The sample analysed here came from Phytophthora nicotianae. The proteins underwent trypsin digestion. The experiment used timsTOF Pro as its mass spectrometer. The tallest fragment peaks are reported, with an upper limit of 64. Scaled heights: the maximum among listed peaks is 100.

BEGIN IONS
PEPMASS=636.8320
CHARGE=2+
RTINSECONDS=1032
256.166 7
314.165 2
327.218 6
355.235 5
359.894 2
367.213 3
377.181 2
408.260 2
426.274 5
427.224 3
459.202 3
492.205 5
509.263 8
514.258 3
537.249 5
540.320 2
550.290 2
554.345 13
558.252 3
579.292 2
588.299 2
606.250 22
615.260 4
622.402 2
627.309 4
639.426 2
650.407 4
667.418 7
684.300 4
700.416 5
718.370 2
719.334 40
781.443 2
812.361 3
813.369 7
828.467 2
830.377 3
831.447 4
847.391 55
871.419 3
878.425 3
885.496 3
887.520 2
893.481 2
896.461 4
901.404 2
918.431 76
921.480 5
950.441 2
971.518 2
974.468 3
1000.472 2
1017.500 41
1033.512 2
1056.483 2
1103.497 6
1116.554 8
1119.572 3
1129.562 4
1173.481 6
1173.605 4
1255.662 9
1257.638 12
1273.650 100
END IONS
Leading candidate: VGVVAQLNDSDR
Match probability: 99%
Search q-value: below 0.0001; Residues the ladder does not order: S10-R12
Explained peaks: 256.166 (b3); 355.235 (b4); 377.181 (y3); 408.260 (b5-H2O); 426.274 (b5); 492.205 (y4); 606.250 (y5); 667.418 (b7); 719.334 (y6); 830.377 (y7-NH3); 847.391 (y7); 901.404 (y8-NH3); 918.431 (y8); 1000.472 (y9-NH3); 1017.500 (y9); 1116.554 (y10); 1173.605 (y11)